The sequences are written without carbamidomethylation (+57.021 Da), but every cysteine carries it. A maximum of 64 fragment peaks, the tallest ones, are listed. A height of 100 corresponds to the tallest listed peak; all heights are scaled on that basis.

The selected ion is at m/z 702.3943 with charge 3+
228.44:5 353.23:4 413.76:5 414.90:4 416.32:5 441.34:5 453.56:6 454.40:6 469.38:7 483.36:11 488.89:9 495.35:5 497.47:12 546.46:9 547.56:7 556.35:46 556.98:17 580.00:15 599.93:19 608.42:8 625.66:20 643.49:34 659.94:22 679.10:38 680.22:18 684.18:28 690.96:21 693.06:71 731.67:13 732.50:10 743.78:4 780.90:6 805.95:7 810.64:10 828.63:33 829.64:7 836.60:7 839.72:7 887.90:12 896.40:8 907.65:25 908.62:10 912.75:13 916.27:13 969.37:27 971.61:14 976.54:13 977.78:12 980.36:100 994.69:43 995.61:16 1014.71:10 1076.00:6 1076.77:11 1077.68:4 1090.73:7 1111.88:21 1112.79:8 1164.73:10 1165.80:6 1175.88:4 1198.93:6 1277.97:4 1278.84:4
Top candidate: APIGRPSPMSPWGKPTLGKK
Est. probability: 99%
Mods: none | Formula: C96H157N27O24S | Precursor error: -0.2 ppm | Matched intensity: 57% | Bond coverage: 12 of 19 | Protein match: Large ribosomal subunit protein uL2 (rplB, A6QJ89) | Location: 239-258 | Taxon: Staphylococcus aureus | Residues whose order the peaks leave open: G4-R5, P6-M9, G13-K14, P15-L17
Explained peaks: 495.35 -> b5 | 546.46 -> y5 or b11 2+ | 556.35 -> y10 2+ | 599.93 -> y11 2+ | 625.66 -> y6-H2O | 643.49 -> y6 | 679.10 -> y19 3+ | 805.95 -> y15 2+ | 810.64 -> y8-H2O | 828.63 -> y8 | 829.64 -> y8 isotope | 887.90 -> b17 2+ | 907.65 -> b9 | 908.62 -> b9 isotope | 912.75 -> y17 2+ | 916.27 -> b18 2+ | 969.37 -> y18 2+ | 976.54 -> b10-H2O | 980.36 -> b19 2+ | 994.69 -> b10 | 995.61 -> b10 isotope | 1014.71 -> y9 | 1111.88 -> y10 | 1112.79 -> y10 isotope | 1198.93 -> y11 | 1277.97 -> b12

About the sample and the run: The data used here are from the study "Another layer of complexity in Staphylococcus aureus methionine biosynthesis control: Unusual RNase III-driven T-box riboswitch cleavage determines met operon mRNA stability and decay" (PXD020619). The biological source of the sample is Staphylococcus aureus subsp. aureus str. Newman. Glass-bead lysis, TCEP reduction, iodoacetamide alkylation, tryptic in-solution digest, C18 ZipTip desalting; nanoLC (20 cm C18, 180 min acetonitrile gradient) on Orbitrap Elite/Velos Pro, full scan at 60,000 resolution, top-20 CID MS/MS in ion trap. enzyme=trypsin. Fragment masses are of low resolution, good to about 0.5 m/z.